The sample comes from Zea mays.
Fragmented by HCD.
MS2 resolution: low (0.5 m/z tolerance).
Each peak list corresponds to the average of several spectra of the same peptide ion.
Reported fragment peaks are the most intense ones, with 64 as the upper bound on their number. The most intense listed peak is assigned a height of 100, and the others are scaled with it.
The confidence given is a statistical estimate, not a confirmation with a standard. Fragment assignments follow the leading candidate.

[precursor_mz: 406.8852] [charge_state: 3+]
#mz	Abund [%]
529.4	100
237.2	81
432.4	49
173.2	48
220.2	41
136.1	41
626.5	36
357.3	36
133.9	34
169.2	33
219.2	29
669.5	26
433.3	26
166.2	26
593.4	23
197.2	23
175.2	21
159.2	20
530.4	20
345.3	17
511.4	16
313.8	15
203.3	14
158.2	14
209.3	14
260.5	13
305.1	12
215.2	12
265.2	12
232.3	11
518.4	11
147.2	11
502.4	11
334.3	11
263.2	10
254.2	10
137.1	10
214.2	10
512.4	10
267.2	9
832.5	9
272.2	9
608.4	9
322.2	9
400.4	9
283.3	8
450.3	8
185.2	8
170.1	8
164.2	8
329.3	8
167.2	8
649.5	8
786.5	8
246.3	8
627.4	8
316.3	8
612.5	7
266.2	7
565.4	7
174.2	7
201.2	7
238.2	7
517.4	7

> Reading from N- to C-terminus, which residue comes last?
That is arginine (R).

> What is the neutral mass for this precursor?
1217.634 Da, obtained as 3 × (m/z − 1.00728).

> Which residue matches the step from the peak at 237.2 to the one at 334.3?
That is a gap of 97.1, so it matches proline (P) (residue mass 97.1).

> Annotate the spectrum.
175.2,y1 +R
232.3,y2 +G
345.3,y3 +L
173.2,y3^2+
432.4,y4 +S
529.4,y5 +P
265.2,y5^2+
626.5,y6 +P
313.8,y6^2+
786.5,y7 +C(+57.02)
237.2,b2 +VH
334.3,b3 +P
593.4,b5 +VC(+57.02)
158.2,y1-17
214.2,y2-18
215.2,y2-17
219.2,b2-18
316.3,b3-18
209.3,a2
530.4,y5 13C
627.4,y6 13C

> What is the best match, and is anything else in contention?
VHPVC(+57.02)PPSLGR [99%]

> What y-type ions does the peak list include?
y1, y2, y3, y4, y5, y6 and y7.

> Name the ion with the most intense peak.
The identity of the m/z 529.4 peak is y5: the last 5 residues (PSLGR), charge 1+.

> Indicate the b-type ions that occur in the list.
b2, b3 and b5.

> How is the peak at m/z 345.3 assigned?
The peak at m/z 345.3 is y3: the last 3 residues (LGR), charge 1+.